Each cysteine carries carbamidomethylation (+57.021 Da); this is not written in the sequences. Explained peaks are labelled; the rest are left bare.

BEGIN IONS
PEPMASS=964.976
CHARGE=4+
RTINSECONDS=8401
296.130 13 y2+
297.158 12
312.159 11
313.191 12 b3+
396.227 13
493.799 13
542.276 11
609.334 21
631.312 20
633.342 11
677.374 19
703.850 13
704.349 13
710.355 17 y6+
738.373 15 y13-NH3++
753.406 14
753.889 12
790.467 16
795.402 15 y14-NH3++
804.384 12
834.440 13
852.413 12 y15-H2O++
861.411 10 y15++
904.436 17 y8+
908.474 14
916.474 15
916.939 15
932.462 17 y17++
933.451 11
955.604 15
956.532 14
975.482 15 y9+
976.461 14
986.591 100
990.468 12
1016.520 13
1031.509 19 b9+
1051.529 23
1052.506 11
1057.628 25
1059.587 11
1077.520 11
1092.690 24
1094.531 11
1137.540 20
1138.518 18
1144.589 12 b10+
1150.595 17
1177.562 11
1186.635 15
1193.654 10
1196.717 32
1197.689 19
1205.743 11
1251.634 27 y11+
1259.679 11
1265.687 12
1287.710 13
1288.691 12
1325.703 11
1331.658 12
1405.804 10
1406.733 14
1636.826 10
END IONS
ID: QALVEFEDVLGACNAVNYAADNQIYIAGHPAFVNY (90%)
Elemental formula: C174H254N44O54S
Explained intensity: 20%
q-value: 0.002
Species: Homo sapiens
Observed mass: 3855.875 Da
Peptide ends: one end was not made by the enzyme
Residues the ladder does not order: Q1-L3, V4-V9, G11-Y18, D21-I24, Y25-I26, G28-H29, P30-V33, N34-Y35

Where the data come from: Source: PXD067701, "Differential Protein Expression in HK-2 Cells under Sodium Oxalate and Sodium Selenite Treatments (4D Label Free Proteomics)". Material from Homo sapiens was analysed. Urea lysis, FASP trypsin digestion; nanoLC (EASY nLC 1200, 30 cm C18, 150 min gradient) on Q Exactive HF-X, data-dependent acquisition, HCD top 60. Sample details: strain: HK-2; material: cells. Protease: trypsin. Tandem mass spectra were obtained by HCD.